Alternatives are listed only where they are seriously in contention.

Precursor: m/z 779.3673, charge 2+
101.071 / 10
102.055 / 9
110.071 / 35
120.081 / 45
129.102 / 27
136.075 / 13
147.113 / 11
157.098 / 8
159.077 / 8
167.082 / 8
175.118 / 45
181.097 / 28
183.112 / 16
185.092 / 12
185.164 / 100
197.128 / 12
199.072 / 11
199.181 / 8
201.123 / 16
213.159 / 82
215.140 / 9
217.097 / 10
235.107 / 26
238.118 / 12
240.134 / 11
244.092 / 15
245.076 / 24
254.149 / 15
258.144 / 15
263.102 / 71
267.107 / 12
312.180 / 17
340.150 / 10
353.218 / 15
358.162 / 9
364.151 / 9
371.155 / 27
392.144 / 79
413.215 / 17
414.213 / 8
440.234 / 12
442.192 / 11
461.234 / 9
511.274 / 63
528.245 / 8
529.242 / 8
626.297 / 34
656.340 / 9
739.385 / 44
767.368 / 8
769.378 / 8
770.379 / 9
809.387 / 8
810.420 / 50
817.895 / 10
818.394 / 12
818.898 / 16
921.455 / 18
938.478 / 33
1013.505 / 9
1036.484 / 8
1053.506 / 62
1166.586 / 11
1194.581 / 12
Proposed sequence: FDEIDQALDAQHR, 0.99
Modified residues: none
Molecular formula: C66H100N20O24
Precursor mass error: -1.2 ppm
Cleavages seen: 11 of 12
Protein: Structural maintenance of chromosomes protein 3 (SMC3, Q9UQE7)
Species: Homo sapiens
Order not shown by the fragments: F1-D2
Peaks accounted for: 175.12 -> y1 | 312.18 -> y2 | 440.23 -> y3 | 511.27 -> y4 | 626.30 -> y5 | 739.39 -> y6 | 810.42 -> y7 | 938.48 -> y8 | 1053.51 -> y9 | 1166.59 -> y10 | 263.10 -> b2 | 392.14 -> b3 | 921.46 -> y8-17 | 461.23 -> y8-17^2 | 1036.48 -> y9-17 | 235.11 -> a2 | 364.15 -> a3 | 244.09 -> internal-DQ | 245.08 -> internal-DE | 340.15 -> internal-DEI-18 | 358.16 -> internal-DEI | 101.07 -> imm(Q) | 102.06 -> imm(E) | 110.07 -> imm(H) | 120.08 -> imm(F)

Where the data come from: This one is from Homo sapiens. Sample details: run type: fraction series; strain: HCCLM3; material: cells; health: hepatocellular carcinoma; method: Q Exactive, data-dependent LC-MS/MS. The technique used to fragment the peptides was HCD.